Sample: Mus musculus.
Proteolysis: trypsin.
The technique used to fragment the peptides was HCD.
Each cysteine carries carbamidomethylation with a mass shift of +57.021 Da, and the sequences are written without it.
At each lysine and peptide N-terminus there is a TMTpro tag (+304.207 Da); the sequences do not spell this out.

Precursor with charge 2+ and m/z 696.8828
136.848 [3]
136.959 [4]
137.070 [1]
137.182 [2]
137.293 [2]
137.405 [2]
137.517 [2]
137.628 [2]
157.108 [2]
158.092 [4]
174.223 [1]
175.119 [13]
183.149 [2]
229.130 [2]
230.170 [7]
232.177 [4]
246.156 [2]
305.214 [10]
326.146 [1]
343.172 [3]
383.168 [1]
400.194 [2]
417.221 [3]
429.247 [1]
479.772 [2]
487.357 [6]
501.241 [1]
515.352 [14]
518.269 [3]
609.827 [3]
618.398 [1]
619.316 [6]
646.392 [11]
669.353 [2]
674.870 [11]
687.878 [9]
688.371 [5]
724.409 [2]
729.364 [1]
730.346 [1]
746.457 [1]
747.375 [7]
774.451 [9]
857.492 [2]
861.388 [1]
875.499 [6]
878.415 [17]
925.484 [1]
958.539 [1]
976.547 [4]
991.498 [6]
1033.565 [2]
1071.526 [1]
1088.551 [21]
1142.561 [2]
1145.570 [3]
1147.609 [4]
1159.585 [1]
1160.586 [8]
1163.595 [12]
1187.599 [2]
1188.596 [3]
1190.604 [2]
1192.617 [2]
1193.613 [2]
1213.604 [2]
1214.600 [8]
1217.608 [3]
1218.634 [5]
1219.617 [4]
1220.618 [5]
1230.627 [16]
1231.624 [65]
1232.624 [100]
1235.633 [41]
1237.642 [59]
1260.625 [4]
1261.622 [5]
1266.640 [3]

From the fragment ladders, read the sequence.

Precursor at m/z 696.8828 and 2+, hence neutral mass 1391.751 Da.

From a start of water plus a proton (19.018), the y ions read from the C-terminal end:
y1 175.119: +156.101 = R
y2 246.156: +71.037 = A
y4 417.221: +171.065 = a mass that would fit G + N
y5 518.269: +101.048 = T
y6 619.316: +101.047 = T
y7 747.375: +128.059 = Q
y8 878.415: +131.040 = M
y9 991.498: +113.083 = L/I
The last y ion falls 401.26 short of MH+, which corresponds to P with the terminal +304.21

b ladder as read from the N-terminus, with a proton (1.007) as the base:
b2 515.352: +514.345 = a mass that would fit L/I + P, after taking off the terminal +304.21
b3 646.392: +131.040 = M
b4 774.451: +128.059 = Q
b5 875.499: +101.048 = T
b6 976.547: +101.048 = T
b7 1033.565: +57.018 = G
b8 1147.609: +114.044 = N
Difference between MH+ less water and the last b ion: 227.14 = a mass that would fit A + R, or L/I + N, or Q + V

PIMQTTGNAR is the matched peptide, and its calculated mass is 1391.752 Da. Caveat: nothing in these steps tells L from I.

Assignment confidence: firm, 99%
Fragment annotation:
y1 +R 175.119
y2 +A 246.156
y4 +GN 417.221
y5 +T 518.269
y6 +T 619.316
y7 +Q 747.375
y8 +M 878.415
y9 +I 991.498
b2 +PI 515.352
b3 +M 646.392
b4 +Q 774.451
b5 +T 875.499
b6 +T 976.547
b7 +G 1033.565
b8 +N 1147.609
y1-H2O 157.108
y1-NH3 158.092
y2-NH3 229.130
y3-NH3 343.172
y4-NH3 400.194
y5-NH3 501.241
y7-H2O 729.364
y7-NH3 730.346
y8-NH3 861.388
b5-H2O 857.492
b6-H2O 958.539
a2 487.357
a3 618.398
a4 746.457
p-H2O++ 687.878
p-NH3++ 688.371
whole tag 305.214